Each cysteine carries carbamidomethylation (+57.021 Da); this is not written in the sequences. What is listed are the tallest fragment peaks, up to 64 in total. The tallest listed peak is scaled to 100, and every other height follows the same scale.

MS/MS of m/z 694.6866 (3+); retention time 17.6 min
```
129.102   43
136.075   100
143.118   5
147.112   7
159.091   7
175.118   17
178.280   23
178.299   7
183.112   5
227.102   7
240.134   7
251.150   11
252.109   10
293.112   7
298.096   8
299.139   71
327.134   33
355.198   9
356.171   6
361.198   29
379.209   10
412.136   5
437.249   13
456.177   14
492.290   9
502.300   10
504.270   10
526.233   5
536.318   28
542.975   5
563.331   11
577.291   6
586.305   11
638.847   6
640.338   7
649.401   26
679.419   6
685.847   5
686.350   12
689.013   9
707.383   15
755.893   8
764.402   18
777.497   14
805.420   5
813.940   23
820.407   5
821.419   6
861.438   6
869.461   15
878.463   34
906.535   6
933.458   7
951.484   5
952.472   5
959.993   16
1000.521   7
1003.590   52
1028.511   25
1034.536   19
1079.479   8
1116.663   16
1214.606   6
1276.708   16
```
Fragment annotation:
m/z 175.118: y1
m/z 437.249: y3
m/z 536.318: y4
m/z 649.401: y5
m/z 777.497: y6
m/z 906.535: y7
m/z 1003.590: y8
m/z 502.300: y8 2+
m/z 1116.663: y9
m/z 1276.708: y10
m/z 638.847: y10 2+
m/z 707.383: y11 2+
m/z 764.402: y12 2+
m/z 813.940: y13 2+
m/z 878.463: y14 2+
m/z 959.993: y15 2+
m/z 327.134: b2
m/z 456.177: b3
m/z 755.893: y12-NH3 2+
m/z 805.420: y13-NH3 2+
m/z 869.461: y14-H2O 2+
m/z 951.484: y15-NH3 2+
m/z 299.139: a2
m/z 689.013: parent-NH3 3+
m/z 227.102: internal PE
m/z 252.109: internal NH
m/z 293.112: internal YE
m/z 298.096: internal HC
m/z 355.198: internal PEK
m/z 412.136: internal NHC
m/z 136.075: immonium Y
Plausible peptides:
1) YYEVNHCLPEKIVVYR (confidence 99%)
Modified residues: only the fixed ones | Molecular formula: C96H144N24O26S | Mass error: -1.2 ppm | Backbone bonds with an ion: 14 of 15 | From protein: Piwi-like protein 2 (Piwil2, Q8CDG1) | Residues: 797-812 | Precursor neutral mass: 2081.038 Da | Residues the ladder does not order: V14-Y15

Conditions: The specimen is from Mus musculus. Conditions of this sample: material: chromatoid body from testis; genotype: control (Smg6 floxed, Ngn3-Cre negative); extract: DDX4 immunoprecipitation (chromatoid body isolation). Protease for the digest: trypsin. The peptide ions were fragmented by HCD; the mass spectrometer was LTQ Orbitrap Elite.